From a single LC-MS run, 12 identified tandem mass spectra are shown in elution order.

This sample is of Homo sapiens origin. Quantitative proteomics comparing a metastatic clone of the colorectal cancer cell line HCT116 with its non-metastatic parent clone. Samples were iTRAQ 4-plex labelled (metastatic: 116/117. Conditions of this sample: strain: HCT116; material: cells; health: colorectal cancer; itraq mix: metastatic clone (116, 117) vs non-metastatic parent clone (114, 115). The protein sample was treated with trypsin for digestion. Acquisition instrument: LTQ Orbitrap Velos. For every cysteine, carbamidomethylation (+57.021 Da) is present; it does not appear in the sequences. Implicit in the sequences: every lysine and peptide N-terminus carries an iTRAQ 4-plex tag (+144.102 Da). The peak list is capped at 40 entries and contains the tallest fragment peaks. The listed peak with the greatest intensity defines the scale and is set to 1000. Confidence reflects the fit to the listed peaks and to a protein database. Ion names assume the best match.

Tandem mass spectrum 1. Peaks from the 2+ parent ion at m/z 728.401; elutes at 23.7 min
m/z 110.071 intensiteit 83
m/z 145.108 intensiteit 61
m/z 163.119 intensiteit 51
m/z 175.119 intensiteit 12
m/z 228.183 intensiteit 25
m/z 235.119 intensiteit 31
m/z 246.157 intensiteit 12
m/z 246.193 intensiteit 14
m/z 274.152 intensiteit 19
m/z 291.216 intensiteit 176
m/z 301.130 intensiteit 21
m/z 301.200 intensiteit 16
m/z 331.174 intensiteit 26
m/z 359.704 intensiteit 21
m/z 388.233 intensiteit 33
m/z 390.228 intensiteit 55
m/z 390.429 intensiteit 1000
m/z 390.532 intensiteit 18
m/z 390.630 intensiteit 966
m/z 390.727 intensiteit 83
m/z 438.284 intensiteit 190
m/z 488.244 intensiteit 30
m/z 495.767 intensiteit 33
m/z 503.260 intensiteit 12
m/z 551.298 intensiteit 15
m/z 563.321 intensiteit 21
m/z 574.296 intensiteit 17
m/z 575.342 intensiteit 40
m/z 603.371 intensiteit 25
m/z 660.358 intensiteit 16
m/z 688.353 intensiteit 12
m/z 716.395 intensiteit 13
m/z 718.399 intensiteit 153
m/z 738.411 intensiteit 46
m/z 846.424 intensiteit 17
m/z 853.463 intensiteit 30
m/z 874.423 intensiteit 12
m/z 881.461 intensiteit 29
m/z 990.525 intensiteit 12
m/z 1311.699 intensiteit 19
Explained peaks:
y2: 438.284
y1: 291.216
b4: 718.399
imm. H: 110.071
intact tag: 145.108
y4: 738.411
y3: 575.342
a5: 853.463
b5: 881.461
b2: 331.174
b3: 603.371
y6++: 563.321
b4++: 359.704
b7-H2O++: 574.296
int KDY: 551.298
int KDYH: 688.353
int DKD: 503.260
Peptide matches:
1. ADKDYHFK (prob. 99%)
Modified residues: only the fixed ones
Elemental formula: C59[13C]9H102N15[15N]3O17
Monoisotopic mass: 1454.7883 Da
Observed mass: 1454.787 Da

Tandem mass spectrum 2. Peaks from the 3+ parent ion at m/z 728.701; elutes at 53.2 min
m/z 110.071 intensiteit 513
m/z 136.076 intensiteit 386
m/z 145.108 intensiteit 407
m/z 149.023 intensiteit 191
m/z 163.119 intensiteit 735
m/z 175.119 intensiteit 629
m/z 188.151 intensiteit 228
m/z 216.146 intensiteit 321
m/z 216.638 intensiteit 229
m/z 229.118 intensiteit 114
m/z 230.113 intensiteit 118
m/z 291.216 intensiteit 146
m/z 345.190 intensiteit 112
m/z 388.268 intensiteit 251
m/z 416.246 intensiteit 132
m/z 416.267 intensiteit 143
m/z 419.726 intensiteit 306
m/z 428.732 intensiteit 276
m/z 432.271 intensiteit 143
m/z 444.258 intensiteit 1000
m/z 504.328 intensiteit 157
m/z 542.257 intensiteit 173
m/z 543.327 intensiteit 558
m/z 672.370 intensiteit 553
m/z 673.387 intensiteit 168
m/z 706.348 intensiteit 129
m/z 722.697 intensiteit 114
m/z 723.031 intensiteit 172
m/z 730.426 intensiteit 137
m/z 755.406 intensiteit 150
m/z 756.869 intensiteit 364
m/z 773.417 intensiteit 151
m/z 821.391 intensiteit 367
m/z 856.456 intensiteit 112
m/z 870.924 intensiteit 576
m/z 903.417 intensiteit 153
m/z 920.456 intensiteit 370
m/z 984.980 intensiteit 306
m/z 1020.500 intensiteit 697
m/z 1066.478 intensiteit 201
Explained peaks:
b3: 444.258
y1: 175.119
y14++: 870.924
b4: 543.327
b5: 672.370
intact tag: 145.108
imm. Y: 136.076
y13++: 821.391
y12++: 756.869
b1: 216.146
y16++: 984.980
y3++: 216.638
a1: 188.151
y8-NH3: 1066.478
y8++: 542.257
prec-NH3+++: 723.031
y7-NH3: 903.417
b6: 773.417
b6-H2O: 755.406
y3: 432.271
a3: 416.267
y11++: 706.348
int TQ: 230.113
int EV: 229.118
prec-H2O+++: 722.697
b2: 345.190
b7-H2O: 856.456
Peptide matches:
1. AEVVETTQVYTEEETRR (prob. 99%)
Modified residues: only the fixed ones
Elemental formula: C89[13C]3H150N25[15N]O35
Monoisotopic mass: 2183.0828 Da
Observed mass: 2183.081 Da

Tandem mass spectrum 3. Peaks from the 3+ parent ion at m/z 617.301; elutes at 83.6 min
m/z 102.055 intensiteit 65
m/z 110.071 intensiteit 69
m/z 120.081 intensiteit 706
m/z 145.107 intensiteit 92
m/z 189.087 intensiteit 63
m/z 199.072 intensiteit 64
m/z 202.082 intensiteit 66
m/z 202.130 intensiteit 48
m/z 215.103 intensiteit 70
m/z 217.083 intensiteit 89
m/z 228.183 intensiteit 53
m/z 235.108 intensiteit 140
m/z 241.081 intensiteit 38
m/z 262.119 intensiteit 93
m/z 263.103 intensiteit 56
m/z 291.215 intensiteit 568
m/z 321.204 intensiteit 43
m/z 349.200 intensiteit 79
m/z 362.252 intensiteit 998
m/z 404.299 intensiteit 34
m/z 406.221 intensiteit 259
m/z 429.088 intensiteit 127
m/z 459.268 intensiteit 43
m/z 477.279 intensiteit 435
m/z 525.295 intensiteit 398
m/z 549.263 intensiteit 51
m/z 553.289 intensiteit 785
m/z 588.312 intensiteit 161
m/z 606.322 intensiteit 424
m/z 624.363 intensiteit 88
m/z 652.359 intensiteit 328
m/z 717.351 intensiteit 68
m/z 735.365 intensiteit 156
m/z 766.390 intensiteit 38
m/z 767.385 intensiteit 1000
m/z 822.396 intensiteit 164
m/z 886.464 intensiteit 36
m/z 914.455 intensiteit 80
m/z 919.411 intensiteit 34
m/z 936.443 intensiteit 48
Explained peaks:
b6: 767.385
y2: 362.252
b4: 553.289
imm. F: 120.081
y1: 291.215
y3: 477.279
y4: 606.322
a4: 525.295
b5: 652.359
b3: 406.221
y6: 822.396
y4-H2O: 588.312
y5: 735.365
int DF-CO: 235.108
int FN: 262.119
int SE: 217.083
a5: 624.363
b7: 914.455
b2: 349.200
int VD: 215.103
y5-H2O: 717.351
int NS: 202.082
imm. E: 102.055
int SE-H2O: 199.072
int SE-CO: 189.087
int DF: 263.103
y7: 936.443
b1: 202.130
y3-H2O: 459.268
a2: 321.204
a7: 886.464
y7-NH3: 919.411
Peptide matches:
1. GFGFVDFNSEEDAK (prob. 99%)
Modified residues: only the fixed ones
Elemental formula: C78[13C]6H120N18[15N]2O27
Monoisotopic mass: 1848.8774 Da
Observed mass: 1848.881 Da

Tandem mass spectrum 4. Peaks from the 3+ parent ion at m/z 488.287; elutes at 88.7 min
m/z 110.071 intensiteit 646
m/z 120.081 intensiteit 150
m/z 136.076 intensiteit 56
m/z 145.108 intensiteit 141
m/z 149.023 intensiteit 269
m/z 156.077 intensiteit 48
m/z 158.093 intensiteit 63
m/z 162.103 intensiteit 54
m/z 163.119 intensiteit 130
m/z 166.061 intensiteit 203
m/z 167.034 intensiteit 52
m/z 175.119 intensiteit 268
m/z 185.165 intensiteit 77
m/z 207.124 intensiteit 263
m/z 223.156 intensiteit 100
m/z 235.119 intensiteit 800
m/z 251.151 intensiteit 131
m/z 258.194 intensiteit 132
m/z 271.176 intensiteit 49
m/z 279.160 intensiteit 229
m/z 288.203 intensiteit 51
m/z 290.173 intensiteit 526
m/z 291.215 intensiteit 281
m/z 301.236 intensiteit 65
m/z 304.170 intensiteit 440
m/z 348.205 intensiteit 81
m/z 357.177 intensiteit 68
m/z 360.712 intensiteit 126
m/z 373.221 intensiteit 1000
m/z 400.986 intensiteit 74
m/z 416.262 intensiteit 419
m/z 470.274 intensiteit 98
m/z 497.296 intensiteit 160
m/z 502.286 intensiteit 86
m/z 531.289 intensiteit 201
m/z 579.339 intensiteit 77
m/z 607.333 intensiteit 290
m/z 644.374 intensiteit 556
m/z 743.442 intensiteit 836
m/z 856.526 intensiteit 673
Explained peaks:
b2: 373.221
y6: 743.442
int PH: 235.119
y7: 856.526
imm. H: 110.071
y5: 644.374
b4++: 304.170
y3: 416.262
b4: 607.333
y1: 175.119
int PH-CO: 207.124
y4: 531.289
y8++: 497.296
b1: 258.194
int HL: 251.151
b5++: 360.712
int HL-CO: 223.156
b3: 470.274
int PHL: 348.205
a4: 579.339
int LDQ: 357.177
y1-NH3: 158.093
y2: 288.203
y2-NH3: 271.176
Peptide matches:
1. LDPHLVLDQLR (prob. 99%)
Modified residues: only the fixed ones
Elemental formula: C63[13C]3H111N18[15N]O18
Monoisotopic mass: 1461.8425 Da
Observed mass: 1461.839 Da

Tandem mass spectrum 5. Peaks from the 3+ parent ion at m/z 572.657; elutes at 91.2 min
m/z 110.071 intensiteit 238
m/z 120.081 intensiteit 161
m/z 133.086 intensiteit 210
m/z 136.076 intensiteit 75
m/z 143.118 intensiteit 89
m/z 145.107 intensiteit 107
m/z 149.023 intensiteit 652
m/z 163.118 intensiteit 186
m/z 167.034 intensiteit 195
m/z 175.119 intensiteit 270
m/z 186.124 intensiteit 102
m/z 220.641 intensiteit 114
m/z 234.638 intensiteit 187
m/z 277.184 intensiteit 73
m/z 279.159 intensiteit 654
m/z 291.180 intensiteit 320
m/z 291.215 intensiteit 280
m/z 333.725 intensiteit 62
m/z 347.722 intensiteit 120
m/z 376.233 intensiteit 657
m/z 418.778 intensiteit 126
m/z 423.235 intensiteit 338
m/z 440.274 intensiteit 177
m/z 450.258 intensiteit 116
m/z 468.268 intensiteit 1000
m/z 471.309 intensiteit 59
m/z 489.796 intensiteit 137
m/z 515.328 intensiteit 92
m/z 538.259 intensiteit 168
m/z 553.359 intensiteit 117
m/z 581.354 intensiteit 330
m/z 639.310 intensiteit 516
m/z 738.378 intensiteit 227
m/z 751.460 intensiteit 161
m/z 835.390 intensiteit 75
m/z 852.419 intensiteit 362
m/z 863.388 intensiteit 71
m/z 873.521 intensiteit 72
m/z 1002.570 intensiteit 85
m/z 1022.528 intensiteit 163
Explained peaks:
b3: 468.268
b6++: 376.233
y5: 639.310
y7: 852.419
y3: 423.235
b4: 581.354
b4++: 291.180
y1: 175.119
imm. H: 110.071
y6: 738.378
b3++: 234.638
a3: 440.274
y4: 538.259
y9: 1022.528
imm. F: 120.081
b6: 751.460
b8++: 489.796
b5++: 347.722
a4: 553.359
b3-H2O: 450.258
y7-NH3: 835.390
Peptide matches:
1. VSHLLGINVTDFTR (prob. 99%)
Modified residues: only the fixed ones
Elemental formula: C74[13C]3H126N21[15N]O22
Monoisotopic mass: 1714.9488 Da
Observed mass: 1714.949 Da

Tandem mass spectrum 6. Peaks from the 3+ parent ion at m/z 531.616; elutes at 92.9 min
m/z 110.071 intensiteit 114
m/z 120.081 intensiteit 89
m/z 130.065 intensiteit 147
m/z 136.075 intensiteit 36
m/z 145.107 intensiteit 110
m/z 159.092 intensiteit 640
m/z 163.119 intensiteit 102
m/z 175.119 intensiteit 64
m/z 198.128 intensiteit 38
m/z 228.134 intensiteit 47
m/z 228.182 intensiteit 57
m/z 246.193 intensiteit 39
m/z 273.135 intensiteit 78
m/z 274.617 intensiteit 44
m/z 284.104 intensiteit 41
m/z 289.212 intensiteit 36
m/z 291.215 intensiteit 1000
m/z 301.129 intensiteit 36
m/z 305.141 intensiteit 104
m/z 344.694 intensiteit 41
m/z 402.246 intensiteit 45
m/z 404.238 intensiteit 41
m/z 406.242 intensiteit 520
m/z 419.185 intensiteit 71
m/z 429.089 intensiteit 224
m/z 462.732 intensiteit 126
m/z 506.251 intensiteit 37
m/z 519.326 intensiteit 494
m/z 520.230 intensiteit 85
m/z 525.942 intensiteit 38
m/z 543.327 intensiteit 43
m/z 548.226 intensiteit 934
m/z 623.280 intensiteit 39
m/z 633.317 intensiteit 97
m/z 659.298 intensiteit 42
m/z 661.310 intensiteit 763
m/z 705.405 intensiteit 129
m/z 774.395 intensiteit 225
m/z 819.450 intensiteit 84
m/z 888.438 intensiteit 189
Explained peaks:
y1: 291.215
b3: 548.226
b4: 661.310
imm. W: 159.092
y2: 406.242
y3: 519.326
b5: 774.395
b6: 888.438
y4: 705.405
b1: 305.141
a4: 633.317
a3: 520.230
y5: 819.450
int NW-CO: 273.135
b2: 419.185
int IN: 228.134
y4-NH3++: 344.694
prec-NH3+++: 525.942
int NW: 301.129
Peptide matches:
1. CNEIINWLDK (prob. 99%)
Modified residues: only the fixed ones
Elemental formula: C65[13C]6H113N17[15N]2O20S
Monoisotopic mass: 1591.8272 Da
Observed mass: 1591.826 Da

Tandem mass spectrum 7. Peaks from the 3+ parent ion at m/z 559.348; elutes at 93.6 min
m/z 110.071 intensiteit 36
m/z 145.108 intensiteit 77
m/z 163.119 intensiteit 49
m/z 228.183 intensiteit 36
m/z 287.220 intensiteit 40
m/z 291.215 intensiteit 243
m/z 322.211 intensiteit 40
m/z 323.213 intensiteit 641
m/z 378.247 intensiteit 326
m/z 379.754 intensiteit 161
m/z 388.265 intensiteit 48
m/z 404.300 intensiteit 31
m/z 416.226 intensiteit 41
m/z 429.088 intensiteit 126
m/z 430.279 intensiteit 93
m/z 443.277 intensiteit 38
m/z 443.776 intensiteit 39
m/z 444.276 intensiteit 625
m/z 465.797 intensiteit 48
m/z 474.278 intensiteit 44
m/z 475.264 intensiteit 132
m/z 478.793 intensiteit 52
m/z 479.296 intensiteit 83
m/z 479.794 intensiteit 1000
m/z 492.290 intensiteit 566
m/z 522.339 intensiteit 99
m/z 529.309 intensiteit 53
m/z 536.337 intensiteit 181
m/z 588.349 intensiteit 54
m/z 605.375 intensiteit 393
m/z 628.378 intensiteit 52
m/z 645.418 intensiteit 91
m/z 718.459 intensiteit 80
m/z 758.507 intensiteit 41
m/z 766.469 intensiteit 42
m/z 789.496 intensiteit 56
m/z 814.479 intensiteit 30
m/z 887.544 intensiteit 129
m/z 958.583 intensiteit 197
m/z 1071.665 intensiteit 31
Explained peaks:
b6++: 479.794
b3++: 323.213
b5++: 444.276
y3: 492.290
y4: 605.375
y2: 378.247
y1: 291.215
b6: 958.583
b7++: 536.337
b4++: 379.754
y3-NH3: 475.264
b5: 887.544
b3: 645.418
y5: 718.459
intact tag: 145.108
y6: 789.496
y4-NH3: 588.349
y3-H2O: 474.278
b4: 758.507
b7: 1071.665
Peptide matches:
1. LKDLEALLNSK (prob. 99%)
Modified residues: only the fixed ones
Elemental formula: C67[13C]9H134N17[15N]3O21
Monoisotopic mass: 1675.0245 Da
Observed mass: 1675.022 Da

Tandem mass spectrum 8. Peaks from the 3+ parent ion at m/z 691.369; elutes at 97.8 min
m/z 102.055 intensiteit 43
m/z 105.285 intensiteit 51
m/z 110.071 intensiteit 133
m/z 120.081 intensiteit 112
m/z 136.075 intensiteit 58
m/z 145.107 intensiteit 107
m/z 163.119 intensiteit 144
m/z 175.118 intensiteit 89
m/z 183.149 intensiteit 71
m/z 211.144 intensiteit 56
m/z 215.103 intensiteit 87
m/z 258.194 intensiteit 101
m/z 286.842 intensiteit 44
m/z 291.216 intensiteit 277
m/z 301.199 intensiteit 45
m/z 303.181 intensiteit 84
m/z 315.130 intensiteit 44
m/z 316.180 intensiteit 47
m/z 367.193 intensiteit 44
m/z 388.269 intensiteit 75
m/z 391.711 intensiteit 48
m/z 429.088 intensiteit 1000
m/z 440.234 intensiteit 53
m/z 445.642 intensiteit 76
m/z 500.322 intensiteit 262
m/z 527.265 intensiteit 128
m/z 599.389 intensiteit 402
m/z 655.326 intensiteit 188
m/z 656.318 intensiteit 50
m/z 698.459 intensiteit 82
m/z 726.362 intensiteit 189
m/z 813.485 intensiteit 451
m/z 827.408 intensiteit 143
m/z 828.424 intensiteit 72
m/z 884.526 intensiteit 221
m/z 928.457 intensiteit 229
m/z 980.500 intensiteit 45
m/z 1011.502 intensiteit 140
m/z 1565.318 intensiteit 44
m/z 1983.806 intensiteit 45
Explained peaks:
b6: 813.485
b4: 599.389
b3: 500.322
y8: 928.457
b7: 884.526
y6: 726.362
y5: 655.326
y7: 827.408
y9-CH4SO: 1011.502
imm. H: 110.071
y4: 527.265
b1: 258.194
y1: 175.118
int VD: 215.103
y2: 303.181
b5: 698.459
y3: 440.234
imm. E: 102.055
Peptide matches:
1. IIEVVDAIM(+15.99)TTAQSHQR (prob. 99%)
Modified residues: oxidation on M9
Elemental formula: C85[13C]3H150N25[15N]O29S
Monoisotopic mass: 2071.0854 Da
Observed mass: 2071.085 Da

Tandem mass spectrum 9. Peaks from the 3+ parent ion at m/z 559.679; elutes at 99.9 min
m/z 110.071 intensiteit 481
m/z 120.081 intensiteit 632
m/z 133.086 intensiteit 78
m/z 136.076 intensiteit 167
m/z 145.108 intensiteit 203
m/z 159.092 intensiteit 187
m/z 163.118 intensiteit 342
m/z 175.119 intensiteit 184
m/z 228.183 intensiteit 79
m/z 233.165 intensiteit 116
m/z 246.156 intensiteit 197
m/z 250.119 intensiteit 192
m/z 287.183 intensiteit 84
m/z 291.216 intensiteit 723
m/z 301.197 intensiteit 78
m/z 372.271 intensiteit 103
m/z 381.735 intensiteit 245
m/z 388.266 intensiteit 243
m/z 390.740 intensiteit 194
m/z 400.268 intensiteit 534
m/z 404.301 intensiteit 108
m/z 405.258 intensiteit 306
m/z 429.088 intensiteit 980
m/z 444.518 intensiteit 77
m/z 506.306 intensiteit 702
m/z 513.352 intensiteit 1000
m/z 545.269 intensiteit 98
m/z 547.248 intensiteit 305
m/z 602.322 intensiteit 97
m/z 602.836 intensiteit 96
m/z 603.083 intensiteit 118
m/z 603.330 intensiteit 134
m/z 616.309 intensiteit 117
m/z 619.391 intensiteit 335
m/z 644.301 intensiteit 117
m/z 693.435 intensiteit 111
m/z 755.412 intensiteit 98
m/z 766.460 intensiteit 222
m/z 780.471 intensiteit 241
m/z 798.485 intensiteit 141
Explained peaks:
b4: 513.352
y1: 291.216
y3: 506.306
imm. F: 120.081
b3: 400.268
y4: 619.391
y2: 405.258
b7-H2O: 780.471
y5: 766.460
intact tag: 145.108
b7: 798.485
a3: 372.271
b2: 287.183
y4-H2O++: 301.197
Peptide matches:
1. AAILPTSIFLTNK (prob. 99%)
Modified residues: only the fixed ones
Elemental formula: C73[13C]6H133N17[15N]2O20
Monoisotopic mass: 1676.0116 Da
Observed mass: 1676.015 Da

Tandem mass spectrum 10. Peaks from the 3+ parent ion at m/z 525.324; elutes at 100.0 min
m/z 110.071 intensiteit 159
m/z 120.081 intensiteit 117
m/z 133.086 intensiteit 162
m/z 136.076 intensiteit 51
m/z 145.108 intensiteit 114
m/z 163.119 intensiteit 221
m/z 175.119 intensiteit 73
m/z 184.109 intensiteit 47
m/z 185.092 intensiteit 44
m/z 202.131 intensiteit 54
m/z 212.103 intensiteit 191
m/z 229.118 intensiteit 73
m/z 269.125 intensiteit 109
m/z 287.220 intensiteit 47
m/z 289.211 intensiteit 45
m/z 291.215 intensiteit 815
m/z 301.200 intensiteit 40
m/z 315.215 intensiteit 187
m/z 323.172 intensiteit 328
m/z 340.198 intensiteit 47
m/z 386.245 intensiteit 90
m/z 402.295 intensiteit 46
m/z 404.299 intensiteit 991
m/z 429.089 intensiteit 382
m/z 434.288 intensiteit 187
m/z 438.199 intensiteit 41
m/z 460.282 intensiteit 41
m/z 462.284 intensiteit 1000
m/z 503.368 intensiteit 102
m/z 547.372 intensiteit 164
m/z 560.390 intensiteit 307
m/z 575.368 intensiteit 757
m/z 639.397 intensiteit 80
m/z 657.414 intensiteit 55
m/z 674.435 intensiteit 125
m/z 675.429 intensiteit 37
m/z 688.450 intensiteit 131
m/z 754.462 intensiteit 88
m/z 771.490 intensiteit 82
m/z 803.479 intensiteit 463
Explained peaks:
b3: 462.284
y2: 404.299
y1: 291.215
b4: 575.368
b6: 803.479
y4: 560.390
int PN: 212.103
a3: 434.288
b2: 315.215
a4: 547.372
b5: 688.450
y5: 674.435
imm. F: 120.081
int PNG: 269.125
y3: 503.368
y6++: 386.245
y6-NH3: 754.462
y6: 771.490
int ID: 229.118
b1: 202.131
int PN-CO: 184.109
a2: 287.220
Peptide matches:
1. GLFIIDPNGVIK (prob. 99%)
Modified residues: only the fixed ones
Elemental formula: C69[13C]6H124N16[15N]2O18
Monoisotopic mass: 1572.9483 Da
Observed mass: 1572.950 Da

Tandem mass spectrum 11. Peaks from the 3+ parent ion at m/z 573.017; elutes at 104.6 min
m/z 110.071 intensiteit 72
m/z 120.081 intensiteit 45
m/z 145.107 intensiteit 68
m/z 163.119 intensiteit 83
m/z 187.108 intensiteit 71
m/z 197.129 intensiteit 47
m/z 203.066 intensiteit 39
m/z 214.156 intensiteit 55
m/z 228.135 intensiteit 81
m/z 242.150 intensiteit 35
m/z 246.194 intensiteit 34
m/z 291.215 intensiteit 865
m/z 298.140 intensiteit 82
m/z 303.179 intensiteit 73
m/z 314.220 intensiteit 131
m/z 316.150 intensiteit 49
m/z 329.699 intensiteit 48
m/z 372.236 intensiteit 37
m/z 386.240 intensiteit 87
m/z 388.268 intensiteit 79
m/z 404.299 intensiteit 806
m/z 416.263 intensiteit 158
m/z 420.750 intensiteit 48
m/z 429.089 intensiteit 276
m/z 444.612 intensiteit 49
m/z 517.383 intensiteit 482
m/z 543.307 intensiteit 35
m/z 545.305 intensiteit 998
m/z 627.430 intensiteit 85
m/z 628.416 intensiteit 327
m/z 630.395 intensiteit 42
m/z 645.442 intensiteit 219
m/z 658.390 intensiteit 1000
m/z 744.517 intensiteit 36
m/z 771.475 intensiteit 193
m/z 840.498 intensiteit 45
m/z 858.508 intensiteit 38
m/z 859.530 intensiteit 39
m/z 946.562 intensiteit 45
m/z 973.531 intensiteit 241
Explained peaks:
b5: 658.390
b4: 545.305
y1: 291.215
y2: 404.299
y3: 517.383
y4-NH3: 628.416
b8: 973.531
y4: 645.442
b6: 771.475
b3: 416.263
y4-H2O: 627.430
int LSD-H2O: 298.140
int VQ: 228.135
a3: 388.268
b2: 303.179
int QL-CO: 214.156
int LSD: 316.150
b7-H2O: 840.498
y7: 946.562
a5: 630.395
int SD: 203.066
y6: 859.530
b7: 858.508
y5: 744.517
int QL: 242.150
Peptide matches:
1. GTIEILSDVQLIK (prob. 99%)
Modified residues: only the fixed ones
Elemental formula: C72[13C]6H137N17[15N]2O23
Monoisotopic mass: 1716.0277 Da
Observed mass: 1716.029 Da

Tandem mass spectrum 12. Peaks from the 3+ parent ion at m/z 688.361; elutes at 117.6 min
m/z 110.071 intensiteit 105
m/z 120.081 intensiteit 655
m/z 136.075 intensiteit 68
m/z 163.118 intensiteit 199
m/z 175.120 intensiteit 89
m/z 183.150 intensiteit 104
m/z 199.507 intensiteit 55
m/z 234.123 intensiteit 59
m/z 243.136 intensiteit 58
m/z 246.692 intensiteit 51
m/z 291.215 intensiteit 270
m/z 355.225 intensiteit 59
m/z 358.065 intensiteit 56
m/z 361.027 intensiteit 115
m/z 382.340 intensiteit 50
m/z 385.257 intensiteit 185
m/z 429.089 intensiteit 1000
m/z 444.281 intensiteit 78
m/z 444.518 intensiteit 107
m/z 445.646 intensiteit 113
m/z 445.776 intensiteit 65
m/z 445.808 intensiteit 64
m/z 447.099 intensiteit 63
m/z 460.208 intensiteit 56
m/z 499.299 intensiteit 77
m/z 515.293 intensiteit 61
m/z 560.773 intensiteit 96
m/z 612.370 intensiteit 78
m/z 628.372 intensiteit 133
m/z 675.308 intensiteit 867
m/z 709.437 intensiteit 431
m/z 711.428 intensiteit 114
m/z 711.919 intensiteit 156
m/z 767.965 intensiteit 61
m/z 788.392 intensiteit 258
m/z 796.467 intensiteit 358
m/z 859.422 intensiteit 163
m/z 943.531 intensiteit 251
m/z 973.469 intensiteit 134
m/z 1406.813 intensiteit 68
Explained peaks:
b5: 675.308
imm. F: 120.081
y6: 709.437
y7: 796.467
b6: 788.392
y8: 943.531
y3: 385.257
b7: 859.422
b8: 973.469
y1: 175.120
y4: 499.299
y6++: 355.225
Peptide matches:
1. ATENDIANFFSPLNPIR (prob. 99%)
Modified residues: only the fixed ones
Elemental formula: C90[13C]3H143N24[15N]O28
Monoisotopic mass: 2062.0605 Da
Observed mass: 2062.061 Da